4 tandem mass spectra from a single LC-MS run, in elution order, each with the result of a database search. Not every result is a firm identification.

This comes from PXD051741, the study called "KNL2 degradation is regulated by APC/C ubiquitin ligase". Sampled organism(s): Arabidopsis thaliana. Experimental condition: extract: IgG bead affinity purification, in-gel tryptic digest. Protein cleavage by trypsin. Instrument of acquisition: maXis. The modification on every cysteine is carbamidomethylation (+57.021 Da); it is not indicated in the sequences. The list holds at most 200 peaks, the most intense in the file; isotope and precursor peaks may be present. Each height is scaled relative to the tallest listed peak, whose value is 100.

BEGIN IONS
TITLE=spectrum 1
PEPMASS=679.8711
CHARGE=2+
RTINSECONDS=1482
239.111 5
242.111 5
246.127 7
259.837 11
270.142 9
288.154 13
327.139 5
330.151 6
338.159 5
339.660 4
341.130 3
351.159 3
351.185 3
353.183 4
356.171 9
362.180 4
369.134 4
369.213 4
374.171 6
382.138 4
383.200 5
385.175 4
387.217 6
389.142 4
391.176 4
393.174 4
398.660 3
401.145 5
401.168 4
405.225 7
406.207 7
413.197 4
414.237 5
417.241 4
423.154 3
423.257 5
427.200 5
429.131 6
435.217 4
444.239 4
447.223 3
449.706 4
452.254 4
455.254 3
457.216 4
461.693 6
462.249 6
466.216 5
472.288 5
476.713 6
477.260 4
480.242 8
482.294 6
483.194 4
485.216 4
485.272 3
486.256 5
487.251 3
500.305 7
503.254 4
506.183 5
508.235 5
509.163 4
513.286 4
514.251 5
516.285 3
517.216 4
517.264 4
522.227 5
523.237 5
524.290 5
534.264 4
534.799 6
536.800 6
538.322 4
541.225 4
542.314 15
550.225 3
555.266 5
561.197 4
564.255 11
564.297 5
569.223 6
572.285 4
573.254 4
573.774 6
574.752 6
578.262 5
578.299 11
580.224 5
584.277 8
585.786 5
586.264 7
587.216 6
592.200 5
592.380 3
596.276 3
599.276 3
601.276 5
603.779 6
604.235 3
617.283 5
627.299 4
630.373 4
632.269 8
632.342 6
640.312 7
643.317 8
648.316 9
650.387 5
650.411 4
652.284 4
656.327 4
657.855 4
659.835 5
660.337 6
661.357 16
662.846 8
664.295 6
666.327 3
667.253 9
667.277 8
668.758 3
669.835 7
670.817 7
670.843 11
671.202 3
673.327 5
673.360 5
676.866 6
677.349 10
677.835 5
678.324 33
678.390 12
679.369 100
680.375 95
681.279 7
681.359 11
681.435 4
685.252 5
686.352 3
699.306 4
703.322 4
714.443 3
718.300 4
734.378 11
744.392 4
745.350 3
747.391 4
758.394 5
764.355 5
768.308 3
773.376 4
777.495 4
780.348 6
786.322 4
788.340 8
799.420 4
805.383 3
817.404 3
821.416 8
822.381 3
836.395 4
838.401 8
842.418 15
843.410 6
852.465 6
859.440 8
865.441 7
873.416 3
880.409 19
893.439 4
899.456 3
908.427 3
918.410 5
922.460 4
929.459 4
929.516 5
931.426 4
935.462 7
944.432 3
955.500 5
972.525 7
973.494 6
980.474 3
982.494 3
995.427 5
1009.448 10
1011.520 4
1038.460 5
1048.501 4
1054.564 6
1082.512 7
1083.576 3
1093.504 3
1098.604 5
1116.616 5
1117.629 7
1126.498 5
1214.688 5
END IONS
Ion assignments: 842.418 = y7-17 | 542.314 = y4 | 288.154 = b3 | 270.142 = b3-18 | 859.440 = y7 | 640.312 = y5-17 | 972.525 = y8 | 500.305 = b5 | 482.294 = b5-18 | 387.217 = b4 | 1054.564 = y9-17 | 758.394 = y6 | 955.500 = y8-17 | 799.420 = b8-18 | 369.213 = b4-18
Putative peptide: SSLVLTTDNRPR - 60%

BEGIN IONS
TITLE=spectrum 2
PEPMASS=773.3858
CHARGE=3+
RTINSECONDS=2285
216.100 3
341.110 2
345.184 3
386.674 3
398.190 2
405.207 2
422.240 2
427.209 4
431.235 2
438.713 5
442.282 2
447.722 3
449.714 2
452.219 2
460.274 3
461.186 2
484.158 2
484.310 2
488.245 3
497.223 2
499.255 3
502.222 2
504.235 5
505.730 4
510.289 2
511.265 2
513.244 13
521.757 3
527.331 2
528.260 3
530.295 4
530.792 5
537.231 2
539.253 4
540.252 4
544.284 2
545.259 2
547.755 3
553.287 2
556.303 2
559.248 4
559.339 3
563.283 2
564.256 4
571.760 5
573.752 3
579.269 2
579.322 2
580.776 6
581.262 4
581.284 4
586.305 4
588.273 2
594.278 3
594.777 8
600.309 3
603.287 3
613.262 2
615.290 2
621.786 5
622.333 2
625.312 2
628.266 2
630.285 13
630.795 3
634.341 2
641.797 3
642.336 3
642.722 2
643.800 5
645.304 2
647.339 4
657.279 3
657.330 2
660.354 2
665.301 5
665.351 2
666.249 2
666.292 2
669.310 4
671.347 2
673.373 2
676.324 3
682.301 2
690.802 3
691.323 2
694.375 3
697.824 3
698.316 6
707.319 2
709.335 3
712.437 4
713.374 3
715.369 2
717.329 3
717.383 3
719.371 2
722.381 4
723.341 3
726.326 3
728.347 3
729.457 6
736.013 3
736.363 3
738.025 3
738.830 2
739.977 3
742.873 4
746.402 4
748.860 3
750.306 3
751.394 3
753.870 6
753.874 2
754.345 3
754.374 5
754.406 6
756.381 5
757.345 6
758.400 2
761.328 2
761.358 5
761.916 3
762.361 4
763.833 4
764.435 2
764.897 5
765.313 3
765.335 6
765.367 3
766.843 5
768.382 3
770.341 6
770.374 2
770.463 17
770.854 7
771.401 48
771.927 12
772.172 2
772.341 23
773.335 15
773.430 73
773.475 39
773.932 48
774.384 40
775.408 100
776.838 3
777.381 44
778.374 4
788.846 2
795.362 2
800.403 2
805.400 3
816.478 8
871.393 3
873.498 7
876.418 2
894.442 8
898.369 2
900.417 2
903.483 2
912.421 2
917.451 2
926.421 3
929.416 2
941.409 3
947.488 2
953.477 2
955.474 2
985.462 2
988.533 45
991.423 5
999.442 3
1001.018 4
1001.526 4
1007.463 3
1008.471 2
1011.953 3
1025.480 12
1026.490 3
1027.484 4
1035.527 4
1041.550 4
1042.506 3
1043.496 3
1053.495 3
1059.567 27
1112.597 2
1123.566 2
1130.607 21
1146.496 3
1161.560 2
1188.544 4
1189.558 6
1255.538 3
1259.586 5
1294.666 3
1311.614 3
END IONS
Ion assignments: 988.533 = y10 | 1059.567 = y11 | 1130.607 = y12 | 630.285 = b11^2+ | 513.244 = b9^2+ | 1025.480 = b9 | 894.442 = b8 | 594.777 = b10^2+ | 816.478 = y8 | 873.498 = y9 | 1189.558 = b10 isotope | 729.457 = y7 | 504.235 = b9-18^2+ | 438.713 = b8-18^2+ | 1259.586 = b11 | 761.358 = y15-17^2+ | 621.786 = b11-17^2+ | 530.792 = y11^2+ isotope | 1041.550 = y11-18 | 530.295 = y11^2+ | 1188.544 = b10 | 647.339 = y13^2+ | 712.437 = y7-17 | 1027.484 = b9 2nd isotope | 723.341 = b13^2+ | 559.339 = y5 | 1026.490 = b9 isotope | 1053.495 = y20^2+ | 1007.463 = b9-18 | 460.274 = y4 | 871.393 = b17-18^2+ | 447.722 = b8^2+ | 876.418 = b8-18 | 1112.597 = y12-18 | 579.322 = b5 | 795.362 = b15^2+ | 1008.471 = b9-18 isotope
Putative peptide: VLTQHNSNMYAAN(deam)GSGIVLAEK - 99%
Theoretical neutral mass: 2317.1372 Da
Matched intensity: 22%
Residues the ladder does not order: V1-L2, T3-H5, N6-N8, G16-I17, L19-K22

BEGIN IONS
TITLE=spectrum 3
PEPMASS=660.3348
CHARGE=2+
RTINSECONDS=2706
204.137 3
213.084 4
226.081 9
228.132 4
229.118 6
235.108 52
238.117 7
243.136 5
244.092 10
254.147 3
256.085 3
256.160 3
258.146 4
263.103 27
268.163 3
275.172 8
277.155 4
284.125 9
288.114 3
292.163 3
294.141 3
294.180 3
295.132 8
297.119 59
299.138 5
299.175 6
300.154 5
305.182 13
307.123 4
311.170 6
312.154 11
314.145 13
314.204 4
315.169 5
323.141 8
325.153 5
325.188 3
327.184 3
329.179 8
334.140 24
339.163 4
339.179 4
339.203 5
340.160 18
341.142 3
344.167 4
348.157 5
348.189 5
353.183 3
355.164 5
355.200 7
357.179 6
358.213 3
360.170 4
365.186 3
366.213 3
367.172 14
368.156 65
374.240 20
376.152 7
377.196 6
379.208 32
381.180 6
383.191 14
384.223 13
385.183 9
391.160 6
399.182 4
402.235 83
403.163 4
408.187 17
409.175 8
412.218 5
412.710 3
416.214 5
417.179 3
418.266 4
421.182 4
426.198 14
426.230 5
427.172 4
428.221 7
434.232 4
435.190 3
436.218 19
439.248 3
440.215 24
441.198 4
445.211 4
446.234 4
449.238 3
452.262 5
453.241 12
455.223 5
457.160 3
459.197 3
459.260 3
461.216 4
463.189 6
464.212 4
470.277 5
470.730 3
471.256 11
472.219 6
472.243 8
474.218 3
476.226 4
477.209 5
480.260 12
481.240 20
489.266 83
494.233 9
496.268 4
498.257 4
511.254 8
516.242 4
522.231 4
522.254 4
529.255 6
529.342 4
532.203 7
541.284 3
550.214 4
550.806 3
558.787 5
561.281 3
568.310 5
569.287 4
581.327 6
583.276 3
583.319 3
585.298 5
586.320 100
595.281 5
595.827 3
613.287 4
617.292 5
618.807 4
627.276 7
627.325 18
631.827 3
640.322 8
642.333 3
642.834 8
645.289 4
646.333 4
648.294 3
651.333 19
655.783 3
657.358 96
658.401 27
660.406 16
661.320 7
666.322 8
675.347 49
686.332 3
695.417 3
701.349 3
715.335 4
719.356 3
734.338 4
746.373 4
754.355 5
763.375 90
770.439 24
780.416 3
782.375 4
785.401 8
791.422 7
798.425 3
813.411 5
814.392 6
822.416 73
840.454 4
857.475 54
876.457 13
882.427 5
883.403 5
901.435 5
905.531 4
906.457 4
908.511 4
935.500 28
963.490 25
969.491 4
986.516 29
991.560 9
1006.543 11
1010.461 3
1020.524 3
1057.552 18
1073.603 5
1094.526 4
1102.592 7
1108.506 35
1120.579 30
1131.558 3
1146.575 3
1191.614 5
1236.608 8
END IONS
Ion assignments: 763.375 = y7 | 379.208 = y3 | 963.490 = y9 | 651.333 = precursor-18^2+ | 426.198 = b4-18 | 876.457 = y8 | 244.092 = b2 | 494.233 = y4 | 226.081 = b2-18 | 666.322 = y6 | 329.179 = a3 | 357.179 = b3 | 325.153 = y6-17^2+ | 595.281 = y5 | 477.209 = y4-17 | 476.226 = y4-18 | 339.163 = b3-18
Putative peptide: ENLSLPATN(deam)GFR - 90%
Theoretical neutral mass: 1318.6517 Da
Matched intensity: 12%
Residues the ladder does not order: E1-N2, G10-R12
Likely interfering peptide: QANALFWSPTGK, charge 2, m/z 660.34; its peaks: 305.182 = y3 | 314.145 = b3 | 385.183 = b4 | 402.235 = y4 | 489.266 = y5 | 675.347 = y6 | 822.416 = y7 | 935.500 = y8 | 1120.579 = y10 | 1191.614 = y11

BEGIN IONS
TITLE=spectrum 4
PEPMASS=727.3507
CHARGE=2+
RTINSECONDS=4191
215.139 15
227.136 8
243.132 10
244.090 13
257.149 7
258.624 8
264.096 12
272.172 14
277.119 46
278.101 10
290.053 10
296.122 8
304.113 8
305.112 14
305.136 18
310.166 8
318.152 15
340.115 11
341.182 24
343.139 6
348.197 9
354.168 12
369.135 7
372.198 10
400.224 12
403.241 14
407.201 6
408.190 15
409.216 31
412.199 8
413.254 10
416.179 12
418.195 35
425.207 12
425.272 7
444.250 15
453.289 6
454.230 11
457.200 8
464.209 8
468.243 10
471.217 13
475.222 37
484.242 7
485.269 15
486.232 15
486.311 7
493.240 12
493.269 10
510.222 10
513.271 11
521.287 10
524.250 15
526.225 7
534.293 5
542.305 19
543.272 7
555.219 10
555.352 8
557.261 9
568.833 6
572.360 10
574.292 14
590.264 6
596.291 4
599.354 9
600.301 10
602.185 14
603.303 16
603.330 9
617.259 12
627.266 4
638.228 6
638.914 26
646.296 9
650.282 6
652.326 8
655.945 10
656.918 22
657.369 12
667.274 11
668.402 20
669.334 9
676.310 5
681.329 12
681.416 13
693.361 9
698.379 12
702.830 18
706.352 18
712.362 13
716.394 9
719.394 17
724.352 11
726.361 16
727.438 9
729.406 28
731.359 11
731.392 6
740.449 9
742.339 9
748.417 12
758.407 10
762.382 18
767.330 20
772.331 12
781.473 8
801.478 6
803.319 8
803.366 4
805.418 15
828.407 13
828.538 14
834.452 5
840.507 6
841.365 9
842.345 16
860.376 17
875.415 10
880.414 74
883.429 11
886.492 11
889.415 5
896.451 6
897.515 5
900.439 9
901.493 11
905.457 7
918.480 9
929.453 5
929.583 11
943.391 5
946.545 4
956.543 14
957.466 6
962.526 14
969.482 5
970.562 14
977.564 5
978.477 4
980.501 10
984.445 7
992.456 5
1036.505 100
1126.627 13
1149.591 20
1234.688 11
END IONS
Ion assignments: 1036.505 = y9 | 880.414 = y7 | 277.119 = a2 | 475.222 = b4 | 418.195 = b3 | 409.216 = y3 | 767.330 = y6 | 1149.591 = y10 | 524.250 = y4 | 305.112 = b2 | 574.292 = b5 | 457.200 = b4-18
Putative peptide: (+26)-DYLGVLNEDSFR - 90%
Theoretical neutral mass: 1452.6885 Da
Matched intensity: 23%
Species: Arabidopsis thaliana
Residues the ladder does not order: D1-Y2, N7-E8, S10-R12